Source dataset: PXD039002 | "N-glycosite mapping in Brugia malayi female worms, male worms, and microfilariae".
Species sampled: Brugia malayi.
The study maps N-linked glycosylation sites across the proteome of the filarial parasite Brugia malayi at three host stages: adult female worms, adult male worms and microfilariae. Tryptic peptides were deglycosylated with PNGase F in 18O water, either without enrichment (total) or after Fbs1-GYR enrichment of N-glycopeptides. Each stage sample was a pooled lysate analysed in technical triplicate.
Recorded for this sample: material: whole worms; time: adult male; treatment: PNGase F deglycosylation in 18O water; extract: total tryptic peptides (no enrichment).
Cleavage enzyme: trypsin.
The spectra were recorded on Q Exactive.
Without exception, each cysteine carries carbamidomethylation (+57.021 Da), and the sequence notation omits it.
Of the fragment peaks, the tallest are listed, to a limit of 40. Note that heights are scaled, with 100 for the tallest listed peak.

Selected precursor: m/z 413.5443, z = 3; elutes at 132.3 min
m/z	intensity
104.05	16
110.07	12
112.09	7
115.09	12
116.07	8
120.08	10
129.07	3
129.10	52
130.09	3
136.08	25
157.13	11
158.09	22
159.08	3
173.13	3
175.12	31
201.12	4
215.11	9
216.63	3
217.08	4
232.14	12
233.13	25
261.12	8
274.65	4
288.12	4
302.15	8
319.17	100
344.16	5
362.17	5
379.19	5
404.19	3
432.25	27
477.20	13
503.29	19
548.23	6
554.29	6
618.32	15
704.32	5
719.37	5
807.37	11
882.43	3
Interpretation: MKPYTDAISGR [very high]
Mods: none | Formula: C53H87N15O17S | Calculated mass: 1237.6125 Da | Mass error: -1.2 ppm | Source protein: BMA-SPC-1 (Bma-spc-1, A0A0H5S2L4) | Species: Brugia malayi | Stretches of unproven order: K2-P3
Fragment annotation: {"imm. M": 104.05, "imm. R-17": 112.09, "imm. Y": 136.08, "y1-17": 158.09, "internal IS-28": 173.13, "y1": 175.12, "internal IS": 201.12, "y2-17": 215.11, "y4^2+": 216.63, "internal TD": 217.08, "y2": 232.14, "internal PY-28": 233.13, "internal PY": 261.12, "internal TDA": 288.12, "y3-17": 302.15, "y3": 319.17, "internal PYT-18": 344.16, "internal PYT": 362.17, "b7^2+": 404.19, "y4": 432.25, "internal PYTD": 477.20, "y5": 503.29, "internal PYTDA": 548.23, "y10^2+": 554.29, "y6": 618.32, "y7": 719.37, "b7": 807.37, "y8": 882.43}